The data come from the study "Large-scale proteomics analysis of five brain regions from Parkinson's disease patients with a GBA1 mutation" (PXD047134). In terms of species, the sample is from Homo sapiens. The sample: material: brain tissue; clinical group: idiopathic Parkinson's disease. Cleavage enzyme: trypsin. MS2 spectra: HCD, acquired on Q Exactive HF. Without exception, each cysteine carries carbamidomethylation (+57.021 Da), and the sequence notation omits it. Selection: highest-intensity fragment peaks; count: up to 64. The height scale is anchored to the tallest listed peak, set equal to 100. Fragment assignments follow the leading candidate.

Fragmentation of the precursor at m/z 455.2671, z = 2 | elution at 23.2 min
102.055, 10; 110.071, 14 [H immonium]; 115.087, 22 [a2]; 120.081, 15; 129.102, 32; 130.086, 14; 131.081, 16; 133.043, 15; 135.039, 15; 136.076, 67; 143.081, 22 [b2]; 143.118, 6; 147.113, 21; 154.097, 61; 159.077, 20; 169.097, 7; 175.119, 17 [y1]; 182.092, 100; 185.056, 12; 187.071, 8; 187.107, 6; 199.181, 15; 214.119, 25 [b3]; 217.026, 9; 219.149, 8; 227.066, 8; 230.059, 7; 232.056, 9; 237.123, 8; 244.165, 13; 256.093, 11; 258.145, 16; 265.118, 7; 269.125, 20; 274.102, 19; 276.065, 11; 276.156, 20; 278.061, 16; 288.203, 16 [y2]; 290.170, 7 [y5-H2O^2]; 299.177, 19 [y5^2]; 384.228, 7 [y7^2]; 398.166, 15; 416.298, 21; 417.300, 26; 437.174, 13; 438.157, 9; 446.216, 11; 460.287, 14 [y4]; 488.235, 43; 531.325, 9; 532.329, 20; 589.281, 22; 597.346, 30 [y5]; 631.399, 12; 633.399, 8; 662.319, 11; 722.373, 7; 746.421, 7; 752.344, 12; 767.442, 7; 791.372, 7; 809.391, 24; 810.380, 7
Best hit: AAAVHTAIR
Reliability: 99%
Lower-ranked matches: none
Mods: none | Calculated mass: 908.5192 Da | Precursor error: +0.5 ppm | Bonds covered: 6 of 8 | Species: Homo sapiens | Neutral mass: 908.520 Da | Residues whose order the peaks leave open: T6-A7